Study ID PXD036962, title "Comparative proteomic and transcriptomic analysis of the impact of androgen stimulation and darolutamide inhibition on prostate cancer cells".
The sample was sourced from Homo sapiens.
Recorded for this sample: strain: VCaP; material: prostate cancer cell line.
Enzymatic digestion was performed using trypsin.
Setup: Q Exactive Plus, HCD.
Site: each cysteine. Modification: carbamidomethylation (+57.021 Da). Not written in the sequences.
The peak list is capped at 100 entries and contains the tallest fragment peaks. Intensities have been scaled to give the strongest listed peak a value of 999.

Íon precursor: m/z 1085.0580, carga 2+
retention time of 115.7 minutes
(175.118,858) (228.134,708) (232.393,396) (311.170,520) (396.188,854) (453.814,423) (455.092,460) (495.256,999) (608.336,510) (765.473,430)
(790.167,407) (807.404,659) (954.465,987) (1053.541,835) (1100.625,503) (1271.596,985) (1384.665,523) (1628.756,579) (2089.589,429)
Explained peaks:
ion	m/z
y1	175.118
y7	807.404
y8	954.465
y9	1053.541
y11	1271.596
y12	1384.665
y14	1628.756
b2	228.134
b3-H2O	311.170
Best match: LNTVLDELSMVFGNSFQVR, good, 90%
Elemental formula: C96H153N25O30S
Matched intensity: 55%
Bond coverage: 8 of 18
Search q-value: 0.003
Protein match: Protein unc-13 homolog B (UNC13B, O14795)
Location: 1211-1229
Species: Homo sapiens
Observed mass: 2168.101 Da
Order taken from the database: L1-N2, T3-L5, D6-E7, S9-M10, G13-V18